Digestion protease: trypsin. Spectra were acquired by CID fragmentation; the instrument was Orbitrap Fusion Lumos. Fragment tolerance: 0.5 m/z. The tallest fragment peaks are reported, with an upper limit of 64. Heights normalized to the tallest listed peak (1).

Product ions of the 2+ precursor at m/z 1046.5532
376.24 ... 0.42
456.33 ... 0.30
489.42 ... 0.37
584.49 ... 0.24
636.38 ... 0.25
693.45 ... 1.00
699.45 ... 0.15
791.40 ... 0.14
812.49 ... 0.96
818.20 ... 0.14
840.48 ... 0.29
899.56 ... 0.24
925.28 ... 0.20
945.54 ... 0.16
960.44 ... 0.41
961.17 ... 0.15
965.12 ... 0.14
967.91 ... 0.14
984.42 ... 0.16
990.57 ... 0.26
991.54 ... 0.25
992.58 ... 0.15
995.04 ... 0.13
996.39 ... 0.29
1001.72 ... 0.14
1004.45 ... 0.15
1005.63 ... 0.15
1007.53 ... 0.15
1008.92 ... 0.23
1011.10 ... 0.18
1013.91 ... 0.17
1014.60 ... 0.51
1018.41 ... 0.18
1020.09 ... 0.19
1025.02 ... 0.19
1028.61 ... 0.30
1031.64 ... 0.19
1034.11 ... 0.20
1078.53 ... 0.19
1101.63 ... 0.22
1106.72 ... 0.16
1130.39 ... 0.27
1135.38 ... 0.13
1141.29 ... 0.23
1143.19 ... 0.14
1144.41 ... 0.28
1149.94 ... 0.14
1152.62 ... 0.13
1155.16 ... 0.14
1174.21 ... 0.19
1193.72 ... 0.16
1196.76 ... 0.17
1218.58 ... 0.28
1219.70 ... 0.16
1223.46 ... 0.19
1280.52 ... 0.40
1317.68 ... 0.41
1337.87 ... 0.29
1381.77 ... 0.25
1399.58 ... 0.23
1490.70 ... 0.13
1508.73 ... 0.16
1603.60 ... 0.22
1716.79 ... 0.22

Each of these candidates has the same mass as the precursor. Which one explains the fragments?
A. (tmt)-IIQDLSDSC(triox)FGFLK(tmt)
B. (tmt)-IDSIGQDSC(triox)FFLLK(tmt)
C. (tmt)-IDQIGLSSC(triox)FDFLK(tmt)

A ((tmt)-IIQDLSDSC(triox)FGFLK(tmt)). How many b and y ions does each candidate match? 20 for A, 7 for B and 8 for C.

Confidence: 0.90
Peaks accounted for:
376.24  y1
489.42  y2
636.38  y3
693.45  y4
840.48  y5
991.54  y6
1078.53  y7
1280.52  y9
1508.73  y11
456.33  b2
584.49  b3
699.45  b4
812.49  b5
899.56  b6
1014.60  b7
1101.63  b8
1399.58  b10
1603.60  b12
1716.79  b13
1490.70  y11-H2O
992.58  y6 M+1